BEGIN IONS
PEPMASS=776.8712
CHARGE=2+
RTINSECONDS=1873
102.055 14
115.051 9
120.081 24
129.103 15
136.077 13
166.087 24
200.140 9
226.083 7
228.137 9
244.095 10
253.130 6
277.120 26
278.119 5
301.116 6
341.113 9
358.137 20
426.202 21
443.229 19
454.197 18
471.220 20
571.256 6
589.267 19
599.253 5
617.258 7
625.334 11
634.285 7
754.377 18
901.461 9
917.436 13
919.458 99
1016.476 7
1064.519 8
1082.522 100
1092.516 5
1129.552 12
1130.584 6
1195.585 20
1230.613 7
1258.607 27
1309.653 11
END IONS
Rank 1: GGENIYPREIEEF
Chance of being right: 99%
Mods: none
Elemental formula: C69H101N17O24
Theoretical neutral mass: 1551.7205 Da
Mass error: +4.7 ppm
Bonds covered: 9 of 12
Neutral mass: 1551.728 Da
Residues the ladder does not order: P7-E9
Peak assignments: 166.087 = y1, 919.458 = y7, 1082.522 = y8, 1195.585 = y9, 1309.653 = y10, 115.051 = b2, 244.095 = b3, 358.137 = b4, 471.220 = b5, 634.285 = b6, 1016.476 = b9, 1129.552 = b10, 1258.607 = b11, 277.120 = y2-H2O, 1064.519 = y8-H2O, 226.083 = b3-H2O, 341.113 = b4-NH3, 454.197 = b5-NH3, 617.258 = b6-NH3, 443.229 = a5, 1230.613 = a11, 200.140 = NI-CO internal, 228.137 = NI internal, 301.116 = GEN internal, 625.334 = PREIE internal, 754.377 = PREIEE internal, 102.055 = immonium E, 120.081 = immonium F, 136.077 = immonium Y

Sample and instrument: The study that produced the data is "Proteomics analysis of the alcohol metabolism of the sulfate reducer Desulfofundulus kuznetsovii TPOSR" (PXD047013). The sample was sourced from Desulfofundulus sp. TPOSR. Experimental condition: strain: TPOSR (DSM 110707); genome: GCF_011393055.1; material: cells; treatment: methanol (20 mM) as electron donor; time: mid-exponential phase. Proteins were digested with trypsin. Spectra were acquired by HCD fragmentation; the instrument was Orbitrap Exploris 480.